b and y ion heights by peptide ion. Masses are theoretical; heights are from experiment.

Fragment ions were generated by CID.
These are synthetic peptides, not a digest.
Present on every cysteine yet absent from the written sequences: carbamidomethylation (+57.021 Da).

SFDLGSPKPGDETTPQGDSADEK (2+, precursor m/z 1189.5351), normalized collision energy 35
350.13 30 b3
391.18 40 y3
462.22 30 y4
520.24 10 b5
549.25 370 y5
551.26 20 b11++
607.27 50 b6
639.28 30 y12++
664.28 30 y6
704.33 20 b7
716.83 10 b14++
721.30 190 y7
725.30 40 y14++
773.83 30 y15++
829.39 20 b16++
832.42 70 b8
837.88 30 y16++
849.36 20 y8
857.90 10 b17++
886.40 210 y17++
915.41 10 b18++
929.47 130 b9
946.41 909 y9
958.43 120 y19++
958.93 50 b19++
1014.97 929 y20++
1047.46 170 y10
1051.96 100 b21++
1072.48 140 y21++
1101.52 679 b11
1116.48 70 b22++
1146.02 70 y22++
1148.51 220 y11
1230.56 80 b12
1277.55 629 y12
1331.61 70 b13
1392.58 50 y13
1432.66 529 b14
1449.60 40 y14
1529.71 50 b15
1546.65 999 y15
1657.77 150 b16
1674.75 40 y16
1714.79 20 b17
1771.80 200 y17
1829.82 460 b18
1858.83 30 y18
1915.85 50 y19
1916.85 40 b19
1987.89 40 b20

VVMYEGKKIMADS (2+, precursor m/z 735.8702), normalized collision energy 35
292.11 20 y3
330.18 60 b3
423.15 40 y4
425.23 20 y8++
489.75 20 y9++
493.25 30 b4
524.80 20 b9++
536.24 30 y5
571.28 170 y10++
590.32 70 b10++
622.29 80 b5
625.84 60 b11++
636.80 450 y11++
664.33 120 y6
679.31 40 b6
683.35 999 b12++
686.34 170 y12++
792.43 30 y7
807.41 30 b7
849.45 240 y8
935.50 80 b8
978.49 150 y9
1048.59 170 b9
1141.56 160 y10
1179.63 80 b10
1250.66 10 b11
1272.60 110 y11

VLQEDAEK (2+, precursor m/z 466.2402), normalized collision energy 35
213.16 300 b2
276.16 10 y2
341.22 80 b3
347.19 30 y3
360.16 180 y6++
416.71 110 y7++
585.29 10 b5
591.26 230 y5
719.32 999 y6
785.37 20 b7
832.40 60 y7

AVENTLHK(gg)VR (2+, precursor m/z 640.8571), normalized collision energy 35
274.19 180 y2
300.16 30 b3
383.74 20 y5++
434.26 30 y6++
491.28 310 y7++
504.27 10 b8++
515.25 110 b5
516.33 629 y3
553.80 30 b9++
555.80 609 y8++
605.34 120 y9++
628.33 50 b6
653.38 999 y4
765.39 200 b7
766.47 460 y5
867.52 280 y6
981.56 150 y7
1007.53 150 b8
1106.60 170 b9
1110.60 120 y8

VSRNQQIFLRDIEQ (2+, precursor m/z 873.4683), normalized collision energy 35
343.21 10 b3
457.25 20 b4
585.31 20 b5
621.86 60 b10++
645.35 10 y10++
660.33 60 y5
679.37 999 b11++
713.37 60 b6
735.91 70 b12++
773.42 60 y6
780.42 50 y12++
800.43 440 b13++
823.93 30 y13++
826.45 90 b7
920.48 100 y7
973.52 70 b8
1033.57 50 y8
1086.61 60 b9
1161.63 30 y9
1289.68 30 y10
1403.73 40 y11

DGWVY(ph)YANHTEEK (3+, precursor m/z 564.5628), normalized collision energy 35
276.16 30 y2
359.14 180 b3
379.18 20 y6++
414.70 20 y7++
458.20 50 b4
496.23 60 y8++
617.74 519 y9++
667.28 999 y10++
708.77 10 b11++
760.32 140 y11++
773.29 10 b12++
788.83 20 y12++

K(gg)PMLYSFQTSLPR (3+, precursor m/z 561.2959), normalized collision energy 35
175.12 10 y1
272.17 100 y2
287.17 10 y5++
340.20 10 b2
351.20 40 y6++
374.20 20 b5++
385.26 80 y3
417.71 10 b6++
424.73 30 y7++
468.25 50 y8++
471.24 20 b3
472.29 300 y4
491.25 90 b7++
549.78 999 y9++
555.28 50 b8++
573.34 260 y5
584.32 40 b4
605.80 120 b9++
649.32 70 b10++
671.84 20 y11++
701.39 100 y6
705.86 50 b11++
720.37 10 y12++
747.39 60 b5
834.42 80 b6
981.49 40 b7

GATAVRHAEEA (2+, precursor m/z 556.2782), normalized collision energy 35
219.10 10 y2
230.11 20 b3
301.15 20 b4
347.19 20 b7++
348.14 20 y3
382.71 90 b8++
400.22 30 b5
406.21 10 y7++
419.18 20 y4
441.73 60 y8++
447.23 490 b9++
492.25 230 y9++
511.75 999 b10++
527.77 40 y10++
693.38 120 b7
712.34 140 y6
764.42 170 b8
811.41 100 y7
882.44 60 y8
893.46 110 b9
983.49 20 y9

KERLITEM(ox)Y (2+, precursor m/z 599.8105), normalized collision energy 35
182.08 50 y1
329.12 500 y2
414.25 100 b3
435.76 250 b7++
458.16 50 y3
471.24 300 y7++
509.27 949 b8++
527.33 100 b4
559.21 999 y4
640.41 899 b5
741.46 100 b6
870.50 649 b7
941.48 150 y7
1017.54 50 b8
1070.52 200 y8